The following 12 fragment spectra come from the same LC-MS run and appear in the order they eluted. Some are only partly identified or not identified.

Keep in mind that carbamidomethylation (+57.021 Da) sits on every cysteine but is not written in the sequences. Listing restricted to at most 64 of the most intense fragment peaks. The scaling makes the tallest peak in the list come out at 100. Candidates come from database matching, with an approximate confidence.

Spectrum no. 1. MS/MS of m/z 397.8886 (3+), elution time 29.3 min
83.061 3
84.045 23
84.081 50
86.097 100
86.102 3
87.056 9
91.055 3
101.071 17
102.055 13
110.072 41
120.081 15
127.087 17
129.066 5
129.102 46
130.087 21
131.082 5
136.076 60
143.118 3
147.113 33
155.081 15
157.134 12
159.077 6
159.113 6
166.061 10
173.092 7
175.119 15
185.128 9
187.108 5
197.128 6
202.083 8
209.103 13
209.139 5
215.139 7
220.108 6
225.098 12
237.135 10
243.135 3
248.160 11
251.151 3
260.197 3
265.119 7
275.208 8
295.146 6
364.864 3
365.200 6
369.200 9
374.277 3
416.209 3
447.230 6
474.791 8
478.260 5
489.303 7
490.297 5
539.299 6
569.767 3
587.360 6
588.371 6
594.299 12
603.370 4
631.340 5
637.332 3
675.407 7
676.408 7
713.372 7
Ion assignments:
84.045: immonium E-H2O
84.081: immonium K-NH3
86.097: immonium L/I
101.071: immonium Q
102.055: immonium E
110.072: immonium H
129.102: y_1-H2O
130.087: y_1-NH3
147.113: y_1
209.139: a_2
237.135: b_2
248.160: y_2
295.146: b_5++
364.864: y_9+++
416.209: b_7++
478.260: y_8++
603.370: y_5
Assignment: VHSHQIELTK
Est. probability: 0.99
Alternatives: n/a
Probable second peptide in the scan: IASNQSVDVKK, 3+, precursor 396.89. Ions: b_2 185.128, y_2 275.208, y_3 374.277, y_4 489.303, y_5 588.371, y_6 675.407

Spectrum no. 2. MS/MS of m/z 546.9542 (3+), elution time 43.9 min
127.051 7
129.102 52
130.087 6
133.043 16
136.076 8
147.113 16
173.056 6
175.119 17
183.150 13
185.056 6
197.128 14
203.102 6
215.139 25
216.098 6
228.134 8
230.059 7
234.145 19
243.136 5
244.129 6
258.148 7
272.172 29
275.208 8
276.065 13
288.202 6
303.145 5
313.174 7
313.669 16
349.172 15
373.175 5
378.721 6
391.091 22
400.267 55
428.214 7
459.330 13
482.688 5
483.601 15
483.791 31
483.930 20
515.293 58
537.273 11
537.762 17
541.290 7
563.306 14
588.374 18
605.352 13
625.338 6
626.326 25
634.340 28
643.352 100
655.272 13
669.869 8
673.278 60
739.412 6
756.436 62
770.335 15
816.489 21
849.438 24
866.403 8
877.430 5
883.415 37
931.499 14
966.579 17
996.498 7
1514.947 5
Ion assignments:
173.056: b_2
175.119: y_1
244.129: internal KD
258.148: y_4++
272.172: y_2
313.174: y_5-H2O++
313.669: y_5-NH3++
373.175: internal EKD
378.721: y_6++
400.267: y_3
483.791: y_8++
515.293: y_4
605.352: y_10++
625.338: y_5-H2O
626.326: y_5-NH3
643.352: y_5
655.272: b_6-H2O
669.869: y_11++
673.278: b_6
739.412: y_6-NH3
756.436: y_6
770.335: b_7
883.415: b_8
966.579: y_8
996.498: b_9
Assignment: GDQEKDPLLQDKPR
Est. probability: 0.99
Alternatives: n/a

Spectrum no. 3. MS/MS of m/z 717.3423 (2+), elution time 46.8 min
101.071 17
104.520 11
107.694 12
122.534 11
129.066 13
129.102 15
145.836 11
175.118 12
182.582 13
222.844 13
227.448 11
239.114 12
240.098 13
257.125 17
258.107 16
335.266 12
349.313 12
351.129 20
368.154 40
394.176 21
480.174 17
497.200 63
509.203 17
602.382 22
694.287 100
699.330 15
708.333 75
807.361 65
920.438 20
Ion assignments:
101.071: a_1
129.102: y_1-H2O
239.114: b_2-H2O
240.098: b_2-NH3
257.125: b_2
258.107: internal QE
368.154: b_3-NH3
394.176: y_3
497.200: b_4-NH3
509.203: y_4
694.287: y_6
708.333: precursor-H2O++
807.361: y_7
920.438: y_8
Assignment: QQQELLGQDCSK
Est. probability: 0.99
Alternatives: n/a

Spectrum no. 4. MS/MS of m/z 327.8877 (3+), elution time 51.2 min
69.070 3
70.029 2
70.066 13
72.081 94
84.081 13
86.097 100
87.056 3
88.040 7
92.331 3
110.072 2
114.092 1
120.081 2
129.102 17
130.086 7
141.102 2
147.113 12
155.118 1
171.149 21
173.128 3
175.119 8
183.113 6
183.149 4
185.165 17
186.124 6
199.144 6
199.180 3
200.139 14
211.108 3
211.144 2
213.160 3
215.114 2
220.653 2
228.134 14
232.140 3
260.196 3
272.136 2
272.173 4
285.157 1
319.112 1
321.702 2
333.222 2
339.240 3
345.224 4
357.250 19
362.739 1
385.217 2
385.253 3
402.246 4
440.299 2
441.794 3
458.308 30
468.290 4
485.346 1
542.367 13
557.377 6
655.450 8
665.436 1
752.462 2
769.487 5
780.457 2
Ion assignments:
70.066: immonium P
72.081: immonium V
84.081: immonium K-NH3
86.097: immonium L/I
87.056: immonium N
129.102: y_1-H2O
130.086: y_1-NH3
147.113: y_1
183.149: internal PL-CO
185.165: a_2
186.124: internal GK
200.139: internal IN-CO
211.144: internal PL
213.160: b_2
228.134: internal IN
260.196: y_2
285.157: internal NLG
339.240: y_3-H2O
357.250: y_3
385.253: y_7++
441.794: y_8++
485.346: y_4
542.367: y_5
655.450: y_6
752.462: y_7-NH3
769.487: y_7
Assignment: VINLGKPLK
Est. probability: 0.99
Alternatives: n/a

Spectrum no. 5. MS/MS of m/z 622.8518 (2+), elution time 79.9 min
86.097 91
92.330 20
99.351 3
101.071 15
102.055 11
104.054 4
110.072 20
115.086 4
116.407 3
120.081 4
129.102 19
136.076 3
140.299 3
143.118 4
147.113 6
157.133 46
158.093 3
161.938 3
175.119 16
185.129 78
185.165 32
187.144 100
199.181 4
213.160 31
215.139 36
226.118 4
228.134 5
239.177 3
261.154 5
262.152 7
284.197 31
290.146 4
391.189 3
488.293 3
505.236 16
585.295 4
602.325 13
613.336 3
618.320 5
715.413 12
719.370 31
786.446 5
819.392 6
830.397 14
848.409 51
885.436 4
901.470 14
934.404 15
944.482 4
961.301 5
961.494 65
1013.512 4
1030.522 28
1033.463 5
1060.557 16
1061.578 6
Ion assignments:
86.097: immonium L/I
102.055: immonium E
157.133: a_2
158.093: y_1-NH3
175.119: y_1
185.129: b_2
185.165: internal LV-CO
213.160: internal LV
228.134: internal LN
262.152: y_2
284.197: b_3
391.189: y_3
505.236: y_4
618.320: y_5
719.370: y_6
830.397: y_7-H2O
848.409: y_7
961.494: y_8
1060.557: y_9
Assignment: ALVLETLNESR
Est. probability: 0.90
Alternatives: n/a
Probable second peptide in the scan: TLEDAINNLNK, 2+, precursor 622.83. Ions: y_1 147.113, b_2 215.139, y_2 261.154, y_5 602.325, y_6 715.413, y_7 786.446, y_8 901.470, y_9 1030.522

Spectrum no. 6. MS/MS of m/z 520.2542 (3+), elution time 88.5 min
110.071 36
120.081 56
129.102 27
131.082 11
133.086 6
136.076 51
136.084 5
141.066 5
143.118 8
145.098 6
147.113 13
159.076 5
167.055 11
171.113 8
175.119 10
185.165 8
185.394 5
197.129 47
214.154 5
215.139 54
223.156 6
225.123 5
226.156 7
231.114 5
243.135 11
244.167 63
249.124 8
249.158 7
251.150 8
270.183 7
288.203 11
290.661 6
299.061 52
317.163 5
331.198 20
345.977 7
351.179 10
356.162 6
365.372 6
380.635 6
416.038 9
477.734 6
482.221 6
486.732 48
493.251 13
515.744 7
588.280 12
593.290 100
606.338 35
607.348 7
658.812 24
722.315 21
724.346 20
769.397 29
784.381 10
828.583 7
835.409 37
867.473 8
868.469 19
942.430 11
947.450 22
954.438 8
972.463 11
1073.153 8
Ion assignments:
110.071: immonium H
129.102: y_1-H2O
147.113: y_1
215.139: a_2
223.156: internal HL-CO
225.123: b_2-H2O
226.156: y_2-H2O
243.135: b_2
244.167: y_2
251.150: internal HL
331.198: y_3
351.179: internal GGVH
356.162: b_3-H2O
477.734: y_8-H2O++
486.732: y_8++
658.812: y_12++
722.315: y_6
724.346: b_7
835.409: y_7
972.463: y_8
Assignment: ELMGGVHLEMMSPK
Est. probability: 0.99
Alternatives: n/a
Probable second peptide in the scan: GLVYIFNGR, 2+, precursor 519.79. Ions: b_2 171.113, y_1 175.119, b_3 270.183, y_4 493.251, y_5 606.338, y_6 769.397, y_7 868.469

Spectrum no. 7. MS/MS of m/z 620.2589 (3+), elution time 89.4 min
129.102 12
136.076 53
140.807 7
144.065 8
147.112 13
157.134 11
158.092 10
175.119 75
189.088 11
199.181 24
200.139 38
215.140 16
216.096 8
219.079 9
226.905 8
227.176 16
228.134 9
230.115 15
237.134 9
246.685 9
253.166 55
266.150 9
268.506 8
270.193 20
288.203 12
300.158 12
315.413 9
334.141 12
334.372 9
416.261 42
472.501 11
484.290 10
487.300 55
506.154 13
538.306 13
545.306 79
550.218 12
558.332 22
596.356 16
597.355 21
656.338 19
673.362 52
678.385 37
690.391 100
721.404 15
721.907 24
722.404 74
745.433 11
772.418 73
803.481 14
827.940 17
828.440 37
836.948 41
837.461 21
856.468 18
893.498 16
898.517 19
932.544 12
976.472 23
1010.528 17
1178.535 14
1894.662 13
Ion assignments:
158.092: y_1-NH3
175.119: y_1
189.088: a_2
270.193: y_2-H2O
288.203: y_2
334.141: internal FGE
416.261: y_3
545.306: y_4
550.218: b_5
656.338: y_5-NH3
673.362: y_5
Assignment: DTFGEMSDGDMQEQLR
Est. probability: 0.90
Alternatives: n/a

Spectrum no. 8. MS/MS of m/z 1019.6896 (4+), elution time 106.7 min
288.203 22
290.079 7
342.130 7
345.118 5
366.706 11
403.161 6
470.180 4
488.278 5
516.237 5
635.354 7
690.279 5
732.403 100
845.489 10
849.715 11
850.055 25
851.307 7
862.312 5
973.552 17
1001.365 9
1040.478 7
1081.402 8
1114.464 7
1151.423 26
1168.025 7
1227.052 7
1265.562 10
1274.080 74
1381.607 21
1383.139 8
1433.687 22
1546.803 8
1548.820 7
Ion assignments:
288.203: y_2
290.079: internal EC
342.130: internal PDE
366.706: y_6++
403.161: b_3
488.278: y_4
635.354: y_5
690.279: b_6
732.403: y_6
845.489: y_7
849.715: y_21+++
850.055: y_21+++ M+1
973.552: y_8
1151.423: b_10
1168.025: y_19++
1265.562: y_21-NH3++
1274.080: y_21++
1381.607: y_23++
1433.687: y_12
Assignment: LECESACTEAYSQPDEQYACHLGCQDQLPFAELR
Est. probability: 0.90
Alternatives: n/a

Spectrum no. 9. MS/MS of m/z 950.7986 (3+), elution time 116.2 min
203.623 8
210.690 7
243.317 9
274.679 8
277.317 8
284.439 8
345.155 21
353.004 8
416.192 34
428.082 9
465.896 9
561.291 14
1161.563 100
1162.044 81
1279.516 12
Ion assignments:
345.155: b_3
416.192: b_4
561.291: y_5
1161.563: y_20++
Assignment: TGWALPPSPHPYTNEWLQVDLGDEK
Est. probability: 0.60
Alternatives: another sequence or form, probability 0.40

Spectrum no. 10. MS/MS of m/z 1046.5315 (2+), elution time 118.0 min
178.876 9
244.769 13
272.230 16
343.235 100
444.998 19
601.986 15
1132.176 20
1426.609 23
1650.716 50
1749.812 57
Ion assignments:
343.235: y_3
1749.812: b_15
Assignment: LPLEYMAICALCAKDPVK
Est. probability: 0.60
Alternatives: another sequence or form, probability 0.40

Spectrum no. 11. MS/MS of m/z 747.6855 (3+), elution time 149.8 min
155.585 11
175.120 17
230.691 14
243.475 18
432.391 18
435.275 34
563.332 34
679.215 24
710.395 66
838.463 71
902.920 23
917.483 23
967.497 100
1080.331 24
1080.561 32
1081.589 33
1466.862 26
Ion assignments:
175.120: y_1
435.275: y_3
563.332: y_4
710.395: y_5
838.463: y_6
967.497: y_7
Assignment: MENEFYEFALEQFQFIR
Est. probability: 0.90
Alternatives: n/a

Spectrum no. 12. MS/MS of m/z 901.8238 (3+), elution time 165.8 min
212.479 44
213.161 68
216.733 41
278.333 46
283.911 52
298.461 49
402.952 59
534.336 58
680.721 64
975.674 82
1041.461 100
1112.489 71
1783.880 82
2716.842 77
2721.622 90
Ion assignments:
213.161: b_2
975.674: b_9-H2O
1041.461: y_9
1112.489: y_10
Assignment: VLVILLQTLLQDEIAEDYGELGMK
Est. probability: 0.60
Alternatives: another sequence or form, probability 0.40

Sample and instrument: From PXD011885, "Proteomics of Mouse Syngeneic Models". Organism(s): Mus musculus. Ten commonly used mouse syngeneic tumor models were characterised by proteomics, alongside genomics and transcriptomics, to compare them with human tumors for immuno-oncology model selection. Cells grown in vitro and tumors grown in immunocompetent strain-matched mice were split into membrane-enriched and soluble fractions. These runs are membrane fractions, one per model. Proteins were subjected to digestion with trypsin. Instrument and fragmentation method: Q Exactive, HCD.